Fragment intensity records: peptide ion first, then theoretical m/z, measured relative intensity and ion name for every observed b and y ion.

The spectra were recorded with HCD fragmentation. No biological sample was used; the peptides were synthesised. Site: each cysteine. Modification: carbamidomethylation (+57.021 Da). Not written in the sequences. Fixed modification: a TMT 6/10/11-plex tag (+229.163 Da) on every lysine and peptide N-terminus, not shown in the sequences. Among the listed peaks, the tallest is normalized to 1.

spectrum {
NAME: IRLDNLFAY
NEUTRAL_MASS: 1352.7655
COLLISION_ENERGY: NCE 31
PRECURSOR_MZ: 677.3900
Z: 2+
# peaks
mz=182.081, relInt=0.16, annotation=y1
mz=253.118, relInt=0.14, annotation=y2
mz=364.237, relInt=0.35, annotation=b4²⁺
mz=421.258, relInt=0.19, annotation=b5²⁺
mz=477.800, relInt=0.44, annotation=b6²⁺
mz=551.335, relInt=1.00, annotation=b7²⁺
mz=586.853, relInt=0.86, annotation=b8²⁺
mz=727.466, relInt=0.12, annotation=b4
mz=841.509, relInt=0.13, annotation=b5
mz=954.593, relInt=0.30, annotation=b6
mz=1101.662, relInt=0.30, annotation=b7
mz=1172.699, relInt=0.12, annotation=b8
}

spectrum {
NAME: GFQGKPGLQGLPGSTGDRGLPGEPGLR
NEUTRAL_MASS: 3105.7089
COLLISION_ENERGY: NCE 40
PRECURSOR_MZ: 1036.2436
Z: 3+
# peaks
mz=175.119, relInt=0.43, annotation=y1
mz=287.192, relInt=0.09, annotation=b1
mz=288.203, relInt=0.06, annotation=y2
mz=434.260, relInt=0.13, annotation=b2
mz=442.277, relInt=1.00, annotation=y4
mz=488.803, relInt=0.11, annotation=b5²⁺
mz=526.304, relInt=0.19, annotation=y10²⁺
mz=562.319, relInt=0.13, annotation=b3
mz=565.840, relInt=0.05, annotation=b7²⁺
mz=619.340, relInt=0.13, annotation=b4
mz=622.382, relInt=0.08, annotation=b8²⁺
mz=686.411, relInt=0.13, annotation=b9²⁺
mz=714.922, relInt=0.25, annotation=b10²⁺
mz=725.394, relInt=0.22, annotation=y7
mz=771.464, relInt=0.13, annotation=b11²⁺
mz=783.405, relInt=0.13, annotation=y16²⁺
mz=838.478, relInt=0.07, annotation=y8
mz=868.458, relInt=0.04, annotation=y18²⁺
mz=895.500, relInt=0.21, annotation=y9
mz=976.598, relInt=0.28, annotation=b5
mz=1017.540, relInt=0.04, annotation=y21²⁺
mz=1028.565, relInt=0.03, annotation=b17²⁺
mz=1051.601, relInt=0.11, annotation=y10
mz=1066.066, relInt=0.19, annotation=y22²⁺
mz=1130.672, relInt=0.05, annotation=b7
mz=1243.756, relInt=0.04, annotation=b8
mz=1333.227, relInt=0.06, annotation=b23²⁺
mz=1428.836, relInt=0.05, annotation=b10
mz=1541.920, relInt=0.06, annotation=b11
}

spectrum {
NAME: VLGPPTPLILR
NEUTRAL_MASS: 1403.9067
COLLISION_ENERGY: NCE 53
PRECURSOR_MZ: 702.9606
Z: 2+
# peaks
mz=175.119, relInt=0.89, annotation=y1
mz=288.203, relInt=0.13, annotation=y2
mz=329.239, relInt=1.00, annotation=b1
mz=401.287, relInt=0.05, annotation=y3
mz=442.323, relInt=0.33, annotation=b2
mz=499.344, relInt=0.87, annotation=b3
mz=514.371, relInt=0.01, annotation=y4
mz=596.397, relInt=0.06, annotation=b4
mz=611.424, relInt=0.09, annotation=y5
mz=794.497, relInt=0.08, annotation=b6
mz=809.524, relInt=0.03, annotation=y7
mz=906.577, relInt=0.02, annotation=y8
mz=963.599, relInt=0.02, annotation=y9
mz=1076.683, relInt=0.02, annotation=y10
}